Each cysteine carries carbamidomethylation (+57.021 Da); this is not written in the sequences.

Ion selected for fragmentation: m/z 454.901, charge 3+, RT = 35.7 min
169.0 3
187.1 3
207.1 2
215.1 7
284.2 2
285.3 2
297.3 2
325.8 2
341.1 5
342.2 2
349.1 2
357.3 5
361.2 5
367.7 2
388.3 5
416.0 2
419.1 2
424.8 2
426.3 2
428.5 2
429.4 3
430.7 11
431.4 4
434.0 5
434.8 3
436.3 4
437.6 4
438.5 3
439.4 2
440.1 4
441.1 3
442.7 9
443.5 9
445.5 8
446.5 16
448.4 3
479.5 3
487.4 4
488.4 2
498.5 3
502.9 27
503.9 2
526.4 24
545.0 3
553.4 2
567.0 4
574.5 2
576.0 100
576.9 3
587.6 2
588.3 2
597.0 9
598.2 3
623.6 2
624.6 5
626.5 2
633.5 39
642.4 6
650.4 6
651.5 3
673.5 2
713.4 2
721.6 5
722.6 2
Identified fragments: 388.3 [y3] | 445.5 [y8-H2O++] | 487.4 [y4] | 502.9 [y9++] | 633.5 [y5-NH3] | 642.4 [b6] | 650.4 [y5] | 651.5 [y5 M+1] | 713.4 [b7] | 721.6 [y6] | 722.6 [y6 M+1]
Top hit: ETQPGEAYVIQK (99%)
Modifications: none
Molecular formula: C60H95N15O21
Share of listed intensity explained: 25%
Cleavages seen: 5 of 11
Source protein: Microtubule-associated protein 1B (Map1b, P14873)
Protein positions: 866-877
Protein's organism: Mus musculus
Precursor neutral mass: 1361.681 Da

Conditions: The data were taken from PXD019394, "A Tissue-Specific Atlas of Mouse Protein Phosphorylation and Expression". The material is from Mus musculus. Part of a tissue atlas of mouse protein expression and phosphorylation across nine tissues. These runs hold brain protein expression profiled by GeLC-MS, with 12 gel slices, and testis phosphoproteome profiled by SCX fractionation and IMAC enrichment, with 12 fractions each injected twice. Sample details: run type: fraction series; material: brain; extract: whole proteome, in-gel tryptic digest; fraction: 2. Protein digestion was performed with trypsin. The fragmentation method was CID, and the measurements were made on LTQ Orbitrap. Expect fragment mass errors of up to 0.5 m/z.